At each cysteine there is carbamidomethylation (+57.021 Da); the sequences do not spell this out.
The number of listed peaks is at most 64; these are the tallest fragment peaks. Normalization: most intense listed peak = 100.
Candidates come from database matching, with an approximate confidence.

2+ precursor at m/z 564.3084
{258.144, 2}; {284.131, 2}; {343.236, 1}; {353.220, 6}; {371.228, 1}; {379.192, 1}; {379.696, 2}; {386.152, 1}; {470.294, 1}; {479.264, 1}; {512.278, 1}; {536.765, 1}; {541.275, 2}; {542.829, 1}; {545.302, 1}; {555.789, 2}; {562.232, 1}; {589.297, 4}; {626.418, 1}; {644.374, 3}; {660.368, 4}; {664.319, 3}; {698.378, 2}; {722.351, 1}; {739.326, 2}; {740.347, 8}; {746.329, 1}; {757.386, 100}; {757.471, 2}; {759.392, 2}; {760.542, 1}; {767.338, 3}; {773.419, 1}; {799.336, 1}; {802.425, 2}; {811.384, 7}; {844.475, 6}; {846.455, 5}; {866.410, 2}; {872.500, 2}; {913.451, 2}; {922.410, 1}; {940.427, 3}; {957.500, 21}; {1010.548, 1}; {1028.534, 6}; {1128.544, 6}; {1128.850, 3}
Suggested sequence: VASIPADLADR
Chance of being right: 99%
PTMs: none | Chemical formula: C48H82N14O17 | Monoisotopic mass: 1126.5982 Da | Mass error: +3.6 ppm | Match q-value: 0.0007
Assignments: y7 (757.386), y9 (957.500), y7-NH3 (740.347), y10 (1028.534), b4-H2O (353.220), y5 (589.297), parent-NH3²⁺ (555.789), b3 (258.144), b4 (371.228), y7²⁺ (379.192), a4 (343.236)

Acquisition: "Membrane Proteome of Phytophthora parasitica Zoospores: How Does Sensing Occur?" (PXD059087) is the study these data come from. Organism: Phytophthora nicotianae. The sample: material: zoospore cell body membrane fraction; time: zoospore stage; medium: V8 liquid medium, then 2% water agar for 7 days, zoospores released in water; extract: membrane-enriched (Mem-PER), SDS-PAGE gel band in-gel tryptic digest. Proteolysis was carried out with trypsin. For these measurements the instrument was timsTOF Pro.